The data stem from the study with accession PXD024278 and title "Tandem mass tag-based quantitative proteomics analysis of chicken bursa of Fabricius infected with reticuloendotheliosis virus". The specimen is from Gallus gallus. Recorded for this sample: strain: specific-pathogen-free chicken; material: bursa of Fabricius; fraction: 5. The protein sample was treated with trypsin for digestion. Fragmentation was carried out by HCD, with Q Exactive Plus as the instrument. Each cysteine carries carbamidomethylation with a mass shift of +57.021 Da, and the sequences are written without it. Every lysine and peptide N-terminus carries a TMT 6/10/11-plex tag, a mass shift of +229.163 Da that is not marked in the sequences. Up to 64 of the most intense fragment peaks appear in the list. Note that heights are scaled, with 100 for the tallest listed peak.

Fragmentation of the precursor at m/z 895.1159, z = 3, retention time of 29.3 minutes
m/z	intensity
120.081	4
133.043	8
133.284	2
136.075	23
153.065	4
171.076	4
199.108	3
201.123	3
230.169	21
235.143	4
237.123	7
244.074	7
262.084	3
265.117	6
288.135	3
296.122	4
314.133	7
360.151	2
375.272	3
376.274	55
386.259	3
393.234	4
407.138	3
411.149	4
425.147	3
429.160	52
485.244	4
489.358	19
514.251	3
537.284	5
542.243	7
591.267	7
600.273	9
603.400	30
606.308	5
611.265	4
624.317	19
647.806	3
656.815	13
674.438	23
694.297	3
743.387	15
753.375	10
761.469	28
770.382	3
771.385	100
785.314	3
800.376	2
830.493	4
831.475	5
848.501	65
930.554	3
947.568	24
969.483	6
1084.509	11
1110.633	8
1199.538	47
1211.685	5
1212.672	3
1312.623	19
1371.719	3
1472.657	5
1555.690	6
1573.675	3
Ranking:
  YGSSFPTDDLCTYVSSANIK: 99%
Mods: only the fixed ones
Formula: C113[13C]8H185N25[15N]2O39S
Calculated monoisotopic mass: 2682.3253 Da
Share of listed intensity explained: 88%
Backbone bonds with an ion: 17 of 19
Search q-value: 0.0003
Taxon: Gallus gallus
Neutral mass: 2682.326 Da
Residues whose order the peaks leave open: G2-S3, P6-T7
Peak labels: [(120.081, "imm(F)"), (133.043, "imm(C(cam))"), (136.075, "imm(Y)"), (199.108, "int PT"), (230.169, "whole tag"), (237.123, "int TY-CO"), (244.074, "int CT-H2O"), (262.084, "int CT"), (265.117, "int TY"), (296.122, "int PTD-H2O"), (314.133, "int PTD"), (360.151, "int SSAN"), (376.274, "y1"), (393.234, "b1"), (407.138, "int CTY-H2O"), (425.147, "int CTY"), (429.160, "int PTDD"), (489.358, "y2"), (537.284, "b3"), (542.243, "int PTDDL"), (603.400, "y3"), (606.308, "b4-H2O"), (624.317, "b4"), (674.438, "y4"), (743.387, "a5"), (753.375, "b5-H2O"), (761.469, "y5"), (771.385, "b5"), (830.493, "y6-H2O"), (831.475, "y6-NH3"), (848.501, "y6"), (947.568, "y7"), (969.483, "b7"), (1084.509, "b8"), (1110.633, "y8"), (1199.538, "b9"), (1211.685, "y9"), (1312.623, "b10"), (1371.719, "y10"), (1472.657, "b11"), (1555.690, "b12-H2O")]